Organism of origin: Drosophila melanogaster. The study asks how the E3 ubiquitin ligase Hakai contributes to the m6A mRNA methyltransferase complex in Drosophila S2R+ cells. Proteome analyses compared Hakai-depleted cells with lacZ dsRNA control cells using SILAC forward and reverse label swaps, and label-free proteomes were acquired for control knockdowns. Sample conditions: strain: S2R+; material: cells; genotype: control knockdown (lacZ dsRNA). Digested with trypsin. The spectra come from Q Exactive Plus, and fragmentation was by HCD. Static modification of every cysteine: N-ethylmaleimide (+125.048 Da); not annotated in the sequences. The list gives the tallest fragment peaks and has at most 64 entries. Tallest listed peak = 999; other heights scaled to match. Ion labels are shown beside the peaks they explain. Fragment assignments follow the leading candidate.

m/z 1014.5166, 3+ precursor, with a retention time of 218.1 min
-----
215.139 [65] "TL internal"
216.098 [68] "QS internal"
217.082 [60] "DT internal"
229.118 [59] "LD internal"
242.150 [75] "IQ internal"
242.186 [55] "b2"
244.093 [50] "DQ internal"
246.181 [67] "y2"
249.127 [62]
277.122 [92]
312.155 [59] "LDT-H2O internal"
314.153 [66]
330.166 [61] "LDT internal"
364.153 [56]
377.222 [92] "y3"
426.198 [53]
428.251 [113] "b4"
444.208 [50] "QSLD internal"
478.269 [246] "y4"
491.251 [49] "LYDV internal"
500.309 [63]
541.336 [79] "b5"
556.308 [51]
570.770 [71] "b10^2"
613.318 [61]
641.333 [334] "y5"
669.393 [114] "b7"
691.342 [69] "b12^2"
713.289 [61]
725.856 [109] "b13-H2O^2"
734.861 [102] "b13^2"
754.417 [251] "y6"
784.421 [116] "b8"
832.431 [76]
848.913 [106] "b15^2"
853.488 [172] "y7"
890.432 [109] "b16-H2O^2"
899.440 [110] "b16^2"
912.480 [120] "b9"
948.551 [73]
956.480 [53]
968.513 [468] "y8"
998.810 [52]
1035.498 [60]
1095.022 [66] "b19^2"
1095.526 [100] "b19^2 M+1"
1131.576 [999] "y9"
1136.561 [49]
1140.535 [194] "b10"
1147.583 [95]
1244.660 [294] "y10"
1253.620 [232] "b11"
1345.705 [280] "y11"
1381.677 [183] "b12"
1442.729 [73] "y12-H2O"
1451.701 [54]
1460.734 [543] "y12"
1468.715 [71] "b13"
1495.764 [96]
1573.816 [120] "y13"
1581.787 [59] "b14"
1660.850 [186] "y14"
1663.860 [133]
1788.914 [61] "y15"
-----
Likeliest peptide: IKGELGADQCIQSLDTLYDVLYTMVK
Estimated confidence: 99%
Formula: C135H217N31O44S2 | Theoretical neutral mass: 3040.5137 Da | Error: +4.7 ppm | Bond coverage: 21 of 25 | Species: Drosophila melanogaster | Stretches of unproven order: I1-K2, G3-E4, G6-A7, V25-K26